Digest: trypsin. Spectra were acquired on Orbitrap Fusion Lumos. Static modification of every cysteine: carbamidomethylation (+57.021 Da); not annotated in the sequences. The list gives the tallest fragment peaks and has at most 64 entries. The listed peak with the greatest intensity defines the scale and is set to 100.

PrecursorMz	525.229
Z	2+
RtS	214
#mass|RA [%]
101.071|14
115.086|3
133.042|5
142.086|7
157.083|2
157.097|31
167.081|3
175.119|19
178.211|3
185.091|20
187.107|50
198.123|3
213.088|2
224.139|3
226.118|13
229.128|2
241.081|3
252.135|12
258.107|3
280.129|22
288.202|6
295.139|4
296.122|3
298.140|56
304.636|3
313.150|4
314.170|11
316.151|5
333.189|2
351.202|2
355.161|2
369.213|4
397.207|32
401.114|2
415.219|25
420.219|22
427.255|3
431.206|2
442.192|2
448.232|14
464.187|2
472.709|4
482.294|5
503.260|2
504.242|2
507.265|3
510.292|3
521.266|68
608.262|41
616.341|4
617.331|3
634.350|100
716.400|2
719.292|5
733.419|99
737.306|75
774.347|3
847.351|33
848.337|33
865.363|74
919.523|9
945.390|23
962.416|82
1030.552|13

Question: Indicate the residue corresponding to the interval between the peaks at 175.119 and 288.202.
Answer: The spacing of 113.083 matches leucine or isoleucine (L/I), whose residue mass is 113.084.

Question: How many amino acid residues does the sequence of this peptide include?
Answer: 8 amino acid residues.

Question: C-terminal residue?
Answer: Arginine, i.e. R.

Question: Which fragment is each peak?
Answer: 962.416 y7 | 737.306 y5 | 865.363 y6 | 608.262 y4 | 847.351 y6-H2O | 848.337 y6-NH3 | 157.097 a2 | 945.390 y7-NH3 | 185.091 b2 | 175.119 y1 | 448.232 y3 | 101.071 imm Q | 226.118 PQ internal | 288.202 y2 | 719.292 y5-H2O | 133.042 imm C(cam) | 472.709 y7-H2O^2 | 313.150 b3 | 295.139 b3-H2O | 304.636 y4^2 | 198.123 PQ-CO internal | 167.081 b2-H2O | 258.107 QE internal | 296.122 b3-NH3 | 442.192 b4 | 355.161 PQE internal | 431.206 y3-NH3

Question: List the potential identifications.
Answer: SPQECCLR, 99%

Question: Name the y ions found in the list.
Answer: y1, y2, y3, y4, y5, y6 and y7.